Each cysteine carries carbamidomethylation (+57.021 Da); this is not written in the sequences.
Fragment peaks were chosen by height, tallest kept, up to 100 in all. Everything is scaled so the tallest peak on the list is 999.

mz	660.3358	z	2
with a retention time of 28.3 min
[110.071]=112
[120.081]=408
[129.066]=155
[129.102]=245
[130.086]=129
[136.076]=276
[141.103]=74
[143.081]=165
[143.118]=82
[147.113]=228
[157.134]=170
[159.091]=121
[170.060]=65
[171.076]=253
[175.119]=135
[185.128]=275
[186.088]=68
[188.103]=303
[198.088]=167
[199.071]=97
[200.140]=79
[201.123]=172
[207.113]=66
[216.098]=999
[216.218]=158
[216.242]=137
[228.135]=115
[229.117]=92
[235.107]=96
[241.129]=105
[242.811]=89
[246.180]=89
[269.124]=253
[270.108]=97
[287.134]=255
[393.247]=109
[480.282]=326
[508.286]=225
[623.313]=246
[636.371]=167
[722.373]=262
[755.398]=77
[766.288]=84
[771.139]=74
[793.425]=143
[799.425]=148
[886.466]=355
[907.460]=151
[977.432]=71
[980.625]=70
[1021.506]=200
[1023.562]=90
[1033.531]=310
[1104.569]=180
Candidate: NTAFSYGVSFVK
Conf.: 99%
Competing matches: none found
Molecular formula: C62H90N14O18; Calculated mass: 1318.6558 Da; Mass error: +1.0 ppm; Share of listed intensity explained: 55%; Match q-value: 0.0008; Protein's organism: Anncaliia algerae; Measured neutral mass: 1318.657 Da; Residues the ladder does not order: N1-T2, G7-V8
Annotated peaks:
147.113 y1
246.180 y2
393.247 y3
480.282 y4
636.371 y6
799.425 y7
886.466 y8
1033.531 y9
1104.569 y10
216.098 b2
287.134 b3
129.102 y1-H2O
130.086 y1-NH3
198.088 b2-H2O
199.071 b2-NH3
269.124 b3-H2O
270.108 b3-NH3
188.103 a2
207.113 int(FS-CO)
235.107 int(FS)
120.081 immonium F
136.076 immonium Y
Probable second peptide in the scan: LALNNAVDLGYR (2+, m/z 659.86): y1 175.119, b2 185.128, y4 508.286, y5 623.313, y8 907.460, y9 1021.506

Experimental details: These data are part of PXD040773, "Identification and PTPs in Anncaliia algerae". The origin of the sample is Anncaliia algerae. Experimental condition: material: purified polar tubes from germinated spores; extract: total extract: 2.5% SDS with 100 mM DTT. The sample was digested using trypsin. Peptides were fragmented with HCD and the spectra were recorded on Q Exactive HF.